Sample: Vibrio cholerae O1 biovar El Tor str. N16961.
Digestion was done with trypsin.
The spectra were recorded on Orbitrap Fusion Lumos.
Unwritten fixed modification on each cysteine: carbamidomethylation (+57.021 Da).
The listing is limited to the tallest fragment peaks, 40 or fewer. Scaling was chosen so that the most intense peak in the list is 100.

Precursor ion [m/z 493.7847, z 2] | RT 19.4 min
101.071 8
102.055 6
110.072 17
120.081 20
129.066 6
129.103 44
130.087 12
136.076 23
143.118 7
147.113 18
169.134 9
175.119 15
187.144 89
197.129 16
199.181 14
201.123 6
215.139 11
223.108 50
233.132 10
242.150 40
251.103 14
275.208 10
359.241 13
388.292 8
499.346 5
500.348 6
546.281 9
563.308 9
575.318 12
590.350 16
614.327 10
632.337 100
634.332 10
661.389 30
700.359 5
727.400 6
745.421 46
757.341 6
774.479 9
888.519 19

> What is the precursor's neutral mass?
985.555 Da, from (m/z − 1.00728) × 2.

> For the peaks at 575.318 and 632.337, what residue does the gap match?
Here the gap is 57.019, a match for glycine (G) with its residue mass of 57.021.

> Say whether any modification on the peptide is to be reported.
Negative.

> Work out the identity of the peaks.
- 175.119: y1 +R
- 359.241: y3 +AL
- 575.318: y5 +TD
- 632.337: y6 +G
- 745.421: y7 +L
- 129.066: b2 +GA
- 242.150: b3 +L
- 614.327: y6-H2O
- 101.071: a2

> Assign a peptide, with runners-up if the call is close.
GALLGTDALR - high
Probably mixed in: TISYENLASDIKK (3+, m/z 494.60): y1 147.113, b2 215.139, y2 275.208, y3 388.292, y5 590.350, y6 661.389, y7 774.479, y8 888.519